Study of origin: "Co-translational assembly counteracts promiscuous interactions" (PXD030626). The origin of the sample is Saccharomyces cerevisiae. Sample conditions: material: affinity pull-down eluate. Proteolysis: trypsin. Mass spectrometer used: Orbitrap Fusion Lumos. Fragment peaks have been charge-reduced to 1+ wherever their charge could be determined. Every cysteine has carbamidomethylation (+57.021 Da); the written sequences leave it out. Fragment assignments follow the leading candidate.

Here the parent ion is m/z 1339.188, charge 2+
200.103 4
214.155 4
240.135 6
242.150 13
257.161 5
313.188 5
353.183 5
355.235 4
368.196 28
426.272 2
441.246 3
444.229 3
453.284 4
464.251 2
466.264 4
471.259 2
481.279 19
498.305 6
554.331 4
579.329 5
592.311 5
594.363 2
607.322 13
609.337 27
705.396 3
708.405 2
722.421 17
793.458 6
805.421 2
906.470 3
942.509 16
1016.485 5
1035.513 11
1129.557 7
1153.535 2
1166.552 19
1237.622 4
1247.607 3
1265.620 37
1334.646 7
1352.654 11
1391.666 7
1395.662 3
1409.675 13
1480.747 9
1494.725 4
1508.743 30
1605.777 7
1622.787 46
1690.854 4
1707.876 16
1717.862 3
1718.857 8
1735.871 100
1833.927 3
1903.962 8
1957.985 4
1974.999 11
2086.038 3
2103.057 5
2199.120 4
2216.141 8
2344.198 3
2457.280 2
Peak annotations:
942.509 y9+
242.150 b2+
607.322 b5+
805.421 b7+
906.470 b8+
1035.513 b9+
1166.552 b10+
1265.620 b11+
1352.654 b12+
1409.675 b13+
1508.743 b14+
1622.787 b15+
1735.871 b16+
1903.962 b18+
1974.999 b19+
2103.057 b20+
2216.141 b21+
2344.198 b22+
2457.280 b23+
444.229 y4-H2O+
1247.607 b11-H2O+
1334.646 b12-H2O+
1391.666 b13-H2O+
1717.862 b16-H2O+
1718.857 b16-NH3+
1957.985 b19-NH3+
2086.038 b20-NH3+
2199.120 b21-NH3+
214.155 a2+
579.329 a5+
1237.622 a11+
1480.747 a14+
1707.876 a16+
200.103 int(AQ)
240.135 int(PAA)
313.188 int(AQL)
355.235 int(LQI)
368.196 int(PAAQ)
426.272 int(LQIA)
441.246 int(AQLQ)
481.279 int(PAAQL)
609.337 int(PAAQLQ)
Top candidate: LQVEHPTTEMVSGVNLPAAQLQIAM
Estimated probability: 0.99
Mods: none
Monoisotopic mass: 2676.3615 Da
Explained intensity: 84%
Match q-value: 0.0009
Protein match: Acetyl-CoA carboxylase (ACC1, Q00955)
Residues: 384-408
Protein's organism: Saccharomyces cerevisiae
Neutral mass: 2676.361 Da
Specificity: one end was not made by the enzyme
Stretches of unproven order: L1-Q2, V3-H5, P6-T7, P17-A18, A24-M25